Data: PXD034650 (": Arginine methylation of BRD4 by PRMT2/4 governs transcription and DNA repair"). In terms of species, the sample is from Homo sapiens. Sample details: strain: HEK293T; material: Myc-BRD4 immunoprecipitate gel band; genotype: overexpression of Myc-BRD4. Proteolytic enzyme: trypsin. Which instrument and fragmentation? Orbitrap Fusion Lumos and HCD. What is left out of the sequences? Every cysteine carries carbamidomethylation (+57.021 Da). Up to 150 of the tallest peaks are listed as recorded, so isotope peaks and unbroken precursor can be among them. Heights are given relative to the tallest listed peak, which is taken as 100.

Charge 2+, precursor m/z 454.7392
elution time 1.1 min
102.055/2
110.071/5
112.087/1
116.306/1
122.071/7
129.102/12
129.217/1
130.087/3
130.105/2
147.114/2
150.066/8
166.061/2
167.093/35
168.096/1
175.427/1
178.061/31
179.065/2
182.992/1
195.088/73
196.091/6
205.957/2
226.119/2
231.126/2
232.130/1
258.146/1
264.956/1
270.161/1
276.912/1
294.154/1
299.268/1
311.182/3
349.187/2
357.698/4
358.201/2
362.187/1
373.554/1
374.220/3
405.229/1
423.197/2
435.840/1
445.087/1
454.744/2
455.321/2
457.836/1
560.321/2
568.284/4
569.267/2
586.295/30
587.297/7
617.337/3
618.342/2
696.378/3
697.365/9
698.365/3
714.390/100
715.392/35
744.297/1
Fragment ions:
ion	m/z
y6	714.390
b2	195.088
y6 M+1	715.392
a2	167.093
y1-H2O	129.102
y6-NH3	697.365
b2 M+1	196.091
H immonium	110.071
y6^2	357.698
int. PGREQ	568.284
int. PGR	311.182
y6-H2O	696.378
y5	617.337
y6-NH3 M+1	698.365
y1-NH3	130.087
y6^2 M+1	358.201
y1	147.114
E immonium	102.055
y5 M+1	618.342
y1-H2O M+1	130.105
y4	560.321
y6-NH3^2	349.187
y2-NH3	258.146
a2 M+1	168.096
R-NH3 immonium	112.087
Proposed sequence: GHPGREQK - probable, 95%
Modified residues: none | Calculated mass: 907.4624 Da | Error: +1.6 ppm | Share of listed intensity explained: 72% | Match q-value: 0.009 | Source protein: Bromodomain-containing protein 4 (BRD4, O60885) | Protein positions: 729-736 | Taxon: Homo sapiens | Measured neutral mass: 907.464 Da